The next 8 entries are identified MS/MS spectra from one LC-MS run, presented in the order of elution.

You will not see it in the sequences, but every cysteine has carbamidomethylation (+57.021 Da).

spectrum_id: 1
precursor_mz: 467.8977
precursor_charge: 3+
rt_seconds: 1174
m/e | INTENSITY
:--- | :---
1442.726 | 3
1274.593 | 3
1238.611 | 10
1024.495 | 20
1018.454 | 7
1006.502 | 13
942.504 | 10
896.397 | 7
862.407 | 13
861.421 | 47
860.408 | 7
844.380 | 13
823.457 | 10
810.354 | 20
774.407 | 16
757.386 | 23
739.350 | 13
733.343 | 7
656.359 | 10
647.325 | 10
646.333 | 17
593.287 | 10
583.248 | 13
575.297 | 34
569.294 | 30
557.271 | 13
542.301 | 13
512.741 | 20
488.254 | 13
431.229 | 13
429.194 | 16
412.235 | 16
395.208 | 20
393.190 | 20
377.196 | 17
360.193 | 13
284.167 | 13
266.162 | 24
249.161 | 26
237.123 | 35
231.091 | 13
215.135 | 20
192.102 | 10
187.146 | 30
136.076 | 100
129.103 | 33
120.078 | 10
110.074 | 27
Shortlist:
* YTLYSQAYQHK 99%
Calculated monoisotopic mass: 1400.6725 Da; Matched intensity: 56%; Cleavages seen: 8 of 10; Order not shown by the fragments: S5-Q6, H10-K11
Annotated peaks:
Imm-Y 136.08
y7 861.42
a2 237.12
y4 575.30
y1-H2O 129.10
y9(2+) 569.29
Imm-H 110.07
y2-H2O 266.16
y3-NH3 395.21
y8(2+) 512.74
y8 1024.50
b7-NH3 810.35
y5 646.33
y3 412.24
y2 284.17
b3-H2O 360.19
y7-NH3 844.38
y10 1238.61

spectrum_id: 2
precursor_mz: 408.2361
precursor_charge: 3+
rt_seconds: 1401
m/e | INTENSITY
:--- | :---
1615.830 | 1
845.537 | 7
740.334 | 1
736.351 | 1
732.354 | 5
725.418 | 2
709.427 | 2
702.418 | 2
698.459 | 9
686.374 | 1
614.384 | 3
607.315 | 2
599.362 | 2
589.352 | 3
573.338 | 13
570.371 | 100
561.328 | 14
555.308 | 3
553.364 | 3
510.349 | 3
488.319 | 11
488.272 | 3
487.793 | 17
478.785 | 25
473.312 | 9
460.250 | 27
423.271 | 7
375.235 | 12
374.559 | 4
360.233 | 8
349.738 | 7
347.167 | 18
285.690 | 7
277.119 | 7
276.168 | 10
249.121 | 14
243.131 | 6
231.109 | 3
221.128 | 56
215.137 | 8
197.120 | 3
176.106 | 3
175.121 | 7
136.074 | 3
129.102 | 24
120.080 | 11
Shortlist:
* TFEFKPLKGR 99%
Calculated monoisotopic mass: 1221.6870 Da; Matched intensity: 65%; Cleavages seen: 8 of 9; Order not shown by the fragments: K8-G9
Annotated peaks:
y5 570.37
a2 221.13
y8-H2O(2+) 478.79
y8(2+) 487.79
b2 249.12
y9(2+) 561.33
Imm-F 120.08
int(FK) 276.17
y6 698.46
y4 473.31
y3 360.23
y7(2+) 423.27
y1 175.12
int(FE) 277.12
y5(2+) 285.69
y6(2+) 349.74
y7 845.54
b2-H2O 231.11

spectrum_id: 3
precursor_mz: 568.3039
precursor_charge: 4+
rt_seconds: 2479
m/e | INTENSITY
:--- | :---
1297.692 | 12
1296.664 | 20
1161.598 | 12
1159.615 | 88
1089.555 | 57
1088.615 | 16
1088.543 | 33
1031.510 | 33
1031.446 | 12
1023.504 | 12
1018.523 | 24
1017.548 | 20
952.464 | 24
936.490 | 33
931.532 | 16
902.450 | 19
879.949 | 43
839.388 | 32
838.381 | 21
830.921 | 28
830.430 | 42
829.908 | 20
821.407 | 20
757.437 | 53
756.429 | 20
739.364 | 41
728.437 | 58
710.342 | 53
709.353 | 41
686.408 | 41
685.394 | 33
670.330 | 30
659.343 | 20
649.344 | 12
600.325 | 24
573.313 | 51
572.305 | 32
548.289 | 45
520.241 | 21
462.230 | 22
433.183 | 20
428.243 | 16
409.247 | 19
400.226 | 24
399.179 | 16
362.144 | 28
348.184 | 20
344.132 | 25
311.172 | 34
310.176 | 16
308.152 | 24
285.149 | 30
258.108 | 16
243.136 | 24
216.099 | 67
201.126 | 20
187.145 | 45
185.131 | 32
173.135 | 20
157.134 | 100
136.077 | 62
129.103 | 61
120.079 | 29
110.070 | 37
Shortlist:
* AINTLVTNFHAASSDNRPTLK 90%
Calculated monoisotopic mass: 2269.1815 Da; Matched intensity: 26%; Cleavages seen: 7 of 20; Order not shown by the fragments: A1-I2, N3-T4, L5-V6, T7-F9, S13-D15, N16-K21
Annotated peaks:
a2 157.13
y11 1159.62
y1-H2O 129.10
y6 728.44
Imm-H 110.07
b2 185.13
Imm-F 120.08
b4 400.23
y15-NH3(2+) 821.41
y15(2+) 829.91
y9 1017.55
y12 1296.66
int(NFH) 399.18

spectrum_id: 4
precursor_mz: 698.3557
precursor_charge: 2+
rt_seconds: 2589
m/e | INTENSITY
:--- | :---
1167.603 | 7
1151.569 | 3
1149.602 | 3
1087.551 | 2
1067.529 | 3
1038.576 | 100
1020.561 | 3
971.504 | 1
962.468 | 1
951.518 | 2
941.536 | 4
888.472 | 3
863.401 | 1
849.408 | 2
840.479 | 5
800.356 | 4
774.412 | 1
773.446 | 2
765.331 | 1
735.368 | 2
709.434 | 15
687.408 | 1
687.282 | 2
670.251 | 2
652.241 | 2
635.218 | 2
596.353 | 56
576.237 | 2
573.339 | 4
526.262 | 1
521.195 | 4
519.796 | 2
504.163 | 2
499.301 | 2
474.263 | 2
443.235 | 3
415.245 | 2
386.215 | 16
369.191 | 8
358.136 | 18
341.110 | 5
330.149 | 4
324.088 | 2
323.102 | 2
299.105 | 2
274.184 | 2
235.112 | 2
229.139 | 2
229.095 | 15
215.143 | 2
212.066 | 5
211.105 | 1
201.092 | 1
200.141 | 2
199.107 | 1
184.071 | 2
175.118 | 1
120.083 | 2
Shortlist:
* NNEPTMIPIPNR 99%
Calculated monoisotopic mass: 1394.6976 Da; Matched intensity: 81%; Cleavages seen: 9 of 11; Order not shown by the fragments: P10-N11
Annotated peaks:
y9 1038.58
y5 596.35
b3 358.14
y3 386.22
b2 229.10
y6 709.43
y3-NH3 369.19
y10 1167.60
b2-NH3 212.07
b3-NH3 341.11
y7 840.48
y8 941.54
int(PTM) 330.15
b7 800.36
y9-H2O 1020.56
int(PTMI) 443.24
y10-H2O 1149.60
y4 499.30
y9(2+) 519.80
b6-NH3 670.25
b6 687.28
y1 175.12
int(PT) 199.11

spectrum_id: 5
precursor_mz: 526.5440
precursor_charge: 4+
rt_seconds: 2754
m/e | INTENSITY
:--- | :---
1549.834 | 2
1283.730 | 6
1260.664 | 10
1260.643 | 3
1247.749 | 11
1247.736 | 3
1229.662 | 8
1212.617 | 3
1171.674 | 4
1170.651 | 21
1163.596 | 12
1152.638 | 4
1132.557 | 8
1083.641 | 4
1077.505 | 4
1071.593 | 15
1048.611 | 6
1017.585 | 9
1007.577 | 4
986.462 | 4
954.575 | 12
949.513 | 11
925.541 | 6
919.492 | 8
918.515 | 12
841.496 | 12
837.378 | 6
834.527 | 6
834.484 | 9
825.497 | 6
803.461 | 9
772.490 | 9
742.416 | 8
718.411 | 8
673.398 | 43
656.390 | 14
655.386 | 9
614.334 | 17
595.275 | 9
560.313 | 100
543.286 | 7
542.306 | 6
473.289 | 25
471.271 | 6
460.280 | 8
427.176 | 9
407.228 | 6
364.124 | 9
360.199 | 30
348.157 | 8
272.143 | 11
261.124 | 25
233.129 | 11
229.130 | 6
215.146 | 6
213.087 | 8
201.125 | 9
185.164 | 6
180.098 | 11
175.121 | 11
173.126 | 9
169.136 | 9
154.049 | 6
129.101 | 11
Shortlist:
* LM(ox)SELKKPGAPYVLSLANR 90%
Calculated monoisotopic mass: 2102.1558 Da; Matched intensity: 47%; Cleavages seen: 8 of 18; Order not shown by the fragments: L1-M2, E4-A10, P11-V13, A17-N18
Annotated peaks:
y5 560.31
y6 673.40
y3 360.20
b2 261.12
y4 473.29
b10 1071.59
y8-NH3 918.52
a2 233.13
y1 175.12
y5-NH3(2+) 272.14
int(LS-CO) 173.13
int(LS) 201.13
y6-H2O 655.39
b3 348.16
y5-NH3 543.29
y5-H2O 542.31

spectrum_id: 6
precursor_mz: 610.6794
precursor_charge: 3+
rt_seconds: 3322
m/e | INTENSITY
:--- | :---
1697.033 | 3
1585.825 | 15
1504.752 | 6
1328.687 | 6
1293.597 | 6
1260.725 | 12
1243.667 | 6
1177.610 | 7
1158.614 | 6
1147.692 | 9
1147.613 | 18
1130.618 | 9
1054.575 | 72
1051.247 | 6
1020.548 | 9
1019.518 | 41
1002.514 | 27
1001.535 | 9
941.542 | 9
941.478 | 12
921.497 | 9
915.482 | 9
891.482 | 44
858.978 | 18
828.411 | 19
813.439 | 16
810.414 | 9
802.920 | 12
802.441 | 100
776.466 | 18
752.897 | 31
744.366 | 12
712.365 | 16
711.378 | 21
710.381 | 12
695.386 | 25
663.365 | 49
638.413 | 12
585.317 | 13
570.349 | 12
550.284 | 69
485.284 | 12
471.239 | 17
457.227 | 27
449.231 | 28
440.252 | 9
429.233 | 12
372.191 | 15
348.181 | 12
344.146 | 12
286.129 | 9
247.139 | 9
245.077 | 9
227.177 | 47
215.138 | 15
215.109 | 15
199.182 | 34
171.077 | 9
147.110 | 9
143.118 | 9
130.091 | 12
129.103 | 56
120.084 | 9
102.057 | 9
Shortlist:
* IIVDELKQDIITTNSK 99%
Calculated monoisotopic mass: 1829.0146 Da; Matched intensity: 67%; Cleavages seen: 13 of 15; Order not shown by the fragments: N14-K16
Annotated peaks:
y14(2+) 802.44
b9 1054.58
y5 550.28
y1-H2O 129.10
y6 663.37
b2 227.18
y8 891.48
y9 1019.52
a2 199.18
y13(2+) 752.90
y4 449.23
y9-NH3 1002.51
int(IVDE) 457.23
y12(2+) 695.39
y7 776.47
y15(2+) 858.98
y10 1147.61
int(IT) 215.14
int(KQD) 372.19
y14-H2O 1585.83
y11 1260.73
int(VDE) 344.15
y3 348.18
int(DE) 245.08
y10-NH3 1130.62
y9-H2O 1001.54
y11-NH3 1243.67

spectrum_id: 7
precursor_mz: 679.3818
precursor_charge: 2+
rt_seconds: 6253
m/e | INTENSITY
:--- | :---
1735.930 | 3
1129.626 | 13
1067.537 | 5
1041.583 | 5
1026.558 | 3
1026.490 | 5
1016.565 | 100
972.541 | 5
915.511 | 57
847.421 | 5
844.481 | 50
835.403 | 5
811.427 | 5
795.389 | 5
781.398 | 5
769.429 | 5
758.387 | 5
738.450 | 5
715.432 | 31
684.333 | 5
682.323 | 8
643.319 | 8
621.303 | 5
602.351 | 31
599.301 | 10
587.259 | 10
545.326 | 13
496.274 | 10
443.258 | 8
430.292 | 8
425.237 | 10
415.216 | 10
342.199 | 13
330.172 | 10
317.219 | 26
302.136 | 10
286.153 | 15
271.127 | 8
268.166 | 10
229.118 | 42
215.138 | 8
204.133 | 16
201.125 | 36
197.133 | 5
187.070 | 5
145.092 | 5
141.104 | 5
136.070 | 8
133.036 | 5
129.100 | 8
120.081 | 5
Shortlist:
* DLLTAELGDILGK 99%
Calculated monoisotopic mass: 1356.7500 Da; Matched intensity: 72%; Cleavages seen: 9 of 12; Source protein: Ictacalcin (LOC109105905, A0A8C1NVJ5); Protein positions: 109-121; Order not shown by the fragments: D1-L2, D9-I10, G12-K13
Annotated peaks:
y10 1016.57
y9 915.51
y8 844.48
b2 229.12
a2 201.13
y6 602.35
y7 715.43
y3 317.22
y2 204.13
y11 1129.63
b3 342.20
y5 545.33
int(TAE) 302.14
b5-H2O 496.27
int(LTAE) 415.22
b4-H2O 425.24
y1-H2O 129.10
int(LT) 215.14
b4 443.26
b6 643.32

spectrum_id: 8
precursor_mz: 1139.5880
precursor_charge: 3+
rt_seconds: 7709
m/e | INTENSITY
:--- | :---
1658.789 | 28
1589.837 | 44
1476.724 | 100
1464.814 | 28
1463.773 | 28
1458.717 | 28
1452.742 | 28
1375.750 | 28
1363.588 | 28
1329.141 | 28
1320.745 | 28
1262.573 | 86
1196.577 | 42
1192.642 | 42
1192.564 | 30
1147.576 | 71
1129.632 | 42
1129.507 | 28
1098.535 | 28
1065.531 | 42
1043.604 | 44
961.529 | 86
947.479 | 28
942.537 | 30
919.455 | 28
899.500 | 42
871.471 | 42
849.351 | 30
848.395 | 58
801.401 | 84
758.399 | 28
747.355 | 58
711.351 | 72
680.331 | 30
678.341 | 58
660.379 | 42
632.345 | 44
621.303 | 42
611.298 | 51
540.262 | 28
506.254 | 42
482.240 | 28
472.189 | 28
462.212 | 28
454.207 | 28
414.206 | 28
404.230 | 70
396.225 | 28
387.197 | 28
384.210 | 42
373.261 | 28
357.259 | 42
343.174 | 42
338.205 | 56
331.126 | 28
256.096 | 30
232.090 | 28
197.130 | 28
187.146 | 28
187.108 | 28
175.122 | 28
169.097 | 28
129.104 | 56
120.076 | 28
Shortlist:
* IAAGAAQQPNAAQYFVLLIITDGEITDLDQTR 90%
Calculated monoisotopic mass: 3415.7623 Da; Matched intensity: 27%; Cleavages seen: 9 of 31; Order not shown by the fragments: I1-L18, I20-T21, G23-I25, L28-D29, Q30-T31
Annotated peaks:
y13 1476.72
y11 1262.57
y10 1147.58
y3 404.23
y7 848.40
y6 747.36
y5 632.35
y14 1589.84
y16-H2O(2+) 899.50
y3-NH3 387.20
y1 175.12
int(PNAAQ) 482.24
y13-H2O 1458.72

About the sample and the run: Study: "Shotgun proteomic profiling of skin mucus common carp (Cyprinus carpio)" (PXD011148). Sample organism: Cyprinus carpio. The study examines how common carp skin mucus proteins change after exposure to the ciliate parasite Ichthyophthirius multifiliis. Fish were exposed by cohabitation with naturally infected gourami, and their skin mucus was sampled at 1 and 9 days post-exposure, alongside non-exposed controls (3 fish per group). Recorded for this sample: material: skin mucus; treatment: Ichthyophthirius multifiliis exposure by cohabitation; time: 1 day post-exposure; group: exposed 1 day. The protein sample was treated with trypsin for digestion. The data come from TripleTOF 5600.